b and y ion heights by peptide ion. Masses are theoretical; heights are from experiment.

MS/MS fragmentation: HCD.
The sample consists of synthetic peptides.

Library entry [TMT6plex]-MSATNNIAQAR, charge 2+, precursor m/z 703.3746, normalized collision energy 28
175.119=74 <y(1)>
246.156=11 <y(2)>
361.211=91 <b(1)>
445.252=14 <y(4)>
448.243=36 <b(2)>
519.280=35 <b(3)>
620.328=21 <b(4)>
672.379=21 <y(6)>
734.370=27 <b(5)>
786.422=20 <y(7)>
848.413=64 <b(6)>
887.469=47 <y(8)>
958.506=32 <y(9)>
961.497=58 <b(7)>
1032.535=52 <b(8)>
1045.538=100 <y(10)>
1160.593=25 <b(9)>
1231.630=50 <b(10)>

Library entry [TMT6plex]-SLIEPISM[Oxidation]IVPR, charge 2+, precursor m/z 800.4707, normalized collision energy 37
175.119=10 <y(1)>
272.172=30 <y(2)>
317.202=49 <b(1)>
371.240=8 <y(3)>
430.286=63 <b(2)>
484.324=8 <y(4)>
543.370=50 <b(3)>
672.413=100 <b(4)>
718.392=2 <y(6)>
769.466=7 <b(5)>
882.550=17 <b(6)>
928.528=13 <y(8)>
969.582=9 <b(7)>
1057.571=6 <y(9)>
1116.617=5 <b(8)>
1170.655=4 <y(10)>
1229.701=2 <b(9)>
1283.739=2 <y(11)>
1328.770=2 <b(10)>

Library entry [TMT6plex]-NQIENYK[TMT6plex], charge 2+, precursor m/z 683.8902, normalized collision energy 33
344.213=87 <b(1)>
376.276=85 <y(1)>
472.272=100 <b(2)>
539.339=42 <y(2)>
585.356=61 <b(3)>
653.382=86 <y(3)>
714.398=71 <b(4)>
782.425=80 <y(4)>
828.441=45 <b(5)>
895.509=51 <y(5)>
991.505=27 <b(6)>
1023.567=34 <y(6)>

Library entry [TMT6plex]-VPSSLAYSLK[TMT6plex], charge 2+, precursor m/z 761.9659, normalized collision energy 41
329.239=100 <b(1)>
376.276=58 <y(1)>
426.291=3 <b(2)>
489.360=29 <y(2)>
513.323=5 <b(3)>
576.392=46 <y(3)>
600.355=14 <b(4)>
713.440=14 <b(5)>
739.455=35 <y(4)>
784.477=16 <b(6)>
810.492=24 <y(5)>
923.576=6 <y(6)>
947.540=7 <b(7)>
1010.608=7 <y(7)>
1034.572=5 <b(8)>
1097.640=6 <y(8)>
1194.693=38 <y(9)>

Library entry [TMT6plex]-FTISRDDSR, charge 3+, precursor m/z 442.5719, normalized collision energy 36
175.119=14 <y(1)>
262.151=100 <y(2)>
368.173=1 <y(6)^2>
377.178=9 <y(3)>
377.239=14 <b(1)>
417.755=3 <b(5)^2>
424.715=1 <y(7)^2>
475.269=9 <b(6)^2>
478.286=31 <b(2)>
492.205=9 <y(4)>
532.782=41 <b(7)^2>
576.298=5 <b(8)^2>
591.370=8 <b(3)>
678.402=3 <b(4)>

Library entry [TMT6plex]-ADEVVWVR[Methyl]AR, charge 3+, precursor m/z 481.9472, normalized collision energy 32
175.119=16 <y(1)>
246.156=6 <y(2)>
258.174=1 <y(4)^2>
301.207=2 <b(1)>
351.214=6 <y(5)^2>
400.748=4 <y(6)^2>
416.234=17 <b(2)>
450.282=18 <y(7)^2>
514.804=29 <y(8)^2>
545.277=47 <b(3)>
572.317=6 <y(9)^2>
599.843=9 <b(8)^2>
635.361=11 <b(9)^2>
644.345=100 <b(4)>
701.421=6 <y(5)>
743.414=24 <b(5)>
800.489=3 <y(6)>
929.493=3 <b(6)>

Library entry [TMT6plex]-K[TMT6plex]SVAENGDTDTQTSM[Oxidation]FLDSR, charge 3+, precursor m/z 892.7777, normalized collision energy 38
175.119=16 <y(1)>
262.151=100 <y(2)>
294.218=5 <b(1)^2>
337.734=12 <b(2)^2>
377.178=7 <y(3)>
387.268=21 <b(3)^2>
422.786=18 <b(4)^2>
487.308=27 <b(5)^2>
490.262=5 <y(4)>
544.329=18 <b(6)^2>
572.840=9 <b(7)^2>
587.428=10 <b(1)>
630.353=52 <b(8)^2>
637.330=9 <y(5)>
674.460=6 <b(2)>
680.877=6 <b(9)^2>
738.391=36 <b(10)^2>
773.529=7 <b(3)>
788.915=9 <b(11)^2>
852.944=7 <b(12)^2>
903.468=2 <b(13)^2>
972.445=4 <y(8)>
973.608=6 <b(5)>
1020.501=2 <b(15)^2>
1087.651=3 <b(6)>
1259.700=4 <b(8)>
1475.774=2 <b(10)>

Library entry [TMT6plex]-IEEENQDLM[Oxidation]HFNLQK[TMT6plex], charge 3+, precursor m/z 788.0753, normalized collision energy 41
343.254=33 <b(1)>
376.276=56 <y(1)>
472.297=36 <b(2)>
504.334=46 <y(2)>
508.298=6 <y(6)^2>
601.339=44 <b(3)>
617.418=29 <y(3)>
730.382=53 <b(4)>
731.461=42 <y(4)>
844.425=33 <b(5)>
878.530=38 <y(5)>
972.484=13 <b(6)>
1015.589=11 <y(6)>
1087.510=100 <b(7)>
1200.595=22 <b(8)>
1347.630=3 <b(9)>

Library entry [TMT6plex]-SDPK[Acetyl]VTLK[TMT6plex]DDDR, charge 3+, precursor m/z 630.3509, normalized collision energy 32
175.119=36 <y(1)>
290.146=76 <y(2)>
317.202=5 <b(1)>
350.197=3 <b(4)^2>
405.173=17 <y(3)>
432.229=100 <b(2)>
439.232=1 <y(5)^2>
450.255=2 <b(6)^2>
495.775=3 <y(6)^2>
520.200=3 <y(4)>
529.282=1 <b(3)>
546.298=14 <y(7)^2>
595.833=2 <y(8)^2>
685.426=5 <b(8)^2>
699.387=9 <b(4)>
729.412=77 <y(10)^2>
742.940=13 <b(9)^2>
786.925=1 <y(11)^2>
798.456=4 <b(5)>
800.453=45 <b(10)^2>
857.967=16 <b(11)^2>
877.458=1 <y(5)>
990.542=1 <y(6)>
1091.589=2 <y(7)>

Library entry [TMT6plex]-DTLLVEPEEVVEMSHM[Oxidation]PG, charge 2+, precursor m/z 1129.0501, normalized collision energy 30
173.092=4 <y(2)>
320.127=11 <y(3)>
345.197=19 <b(1)>
446.245=9 <b(2)>
457.186=11 <y(4)>
544.218=8 <y(5)>
559.329=25 <b(3)>
672.413=46 <b(4)>
675.259=3 <y(6)>
771.481=59 <b(5)>
804.302=5 <y(7)>
900.524=100 <b(6)>
903.370=3 <y(8)>
969.490=34 <b(15)^2>
1043.008=100 <b(16)^2>
1126.619=7 <b(8)>
1255.662=15 <b(9)>
1354.730=16 <b(10)>
1357.576=7 <y(12)>
1453.799=12 <b(11)>
1486.619=4 <y(13)>
1582.841=16 <b(12)>
1585.687=2 <y(14)>
1713.882=7 <b(13)>